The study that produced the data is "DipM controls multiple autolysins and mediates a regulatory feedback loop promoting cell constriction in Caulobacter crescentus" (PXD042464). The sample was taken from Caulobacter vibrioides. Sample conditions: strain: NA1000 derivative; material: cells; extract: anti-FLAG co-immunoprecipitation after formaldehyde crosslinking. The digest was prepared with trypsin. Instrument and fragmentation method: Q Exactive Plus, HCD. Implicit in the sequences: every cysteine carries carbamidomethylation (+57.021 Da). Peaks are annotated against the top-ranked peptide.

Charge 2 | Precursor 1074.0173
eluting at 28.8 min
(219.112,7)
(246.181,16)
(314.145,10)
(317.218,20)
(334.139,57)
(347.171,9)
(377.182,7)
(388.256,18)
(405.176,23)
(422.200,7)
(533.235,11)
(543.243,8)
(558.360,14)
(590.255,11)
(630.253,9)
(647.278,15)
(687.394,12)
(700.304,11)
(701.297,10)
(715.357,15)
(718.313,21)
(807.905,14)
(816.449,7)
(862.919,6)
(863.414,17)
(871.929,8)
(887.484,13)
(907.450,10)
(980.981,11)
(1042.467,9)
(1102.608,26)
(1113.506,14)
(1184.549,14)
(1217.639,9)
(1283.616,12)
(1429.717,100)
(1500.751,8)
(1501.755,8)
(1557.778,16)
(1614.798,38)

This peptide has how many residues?
22 residues.

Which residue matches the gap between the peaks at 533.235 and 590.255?
The distance between the peaks is 57.020, which fits the residue mass of glycine (G), 57.021.

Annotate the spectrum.
y2: 246.18
y3: 317.22
y4: 388.26
y6: 558.36
y8: 816.45
y9: 887.48
y11: 1102.61
y12: 1217.64
y14: 1429.72
y14 2+: 715.36
y15: 1500.75
y16: 1557.78
y17: 1614.80
y17 2+: 807.91
y18 2+: 871.93
y19 2+: 907.45
y20 2+: 980.98
b3: 334.14
b4: 405.18
b5: 533.24
b6: 590.26
b7: 647.28
b8: 718.31
y18-H2O 2+: 862.92
y18-NH3 2+: 863.41
b7-NH3: 630.25
b8-H2O: 700.30
a4: 377.18
internal-FA: 219.11
internal-AQGG: 314.15
internal-FAQ: 347.17
internal-PDDSK: 543.24
y15 13C: 1501.76

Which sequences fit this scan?
ADFAQGGAPDDSKAEEGLAAVK
Reliability: 0.99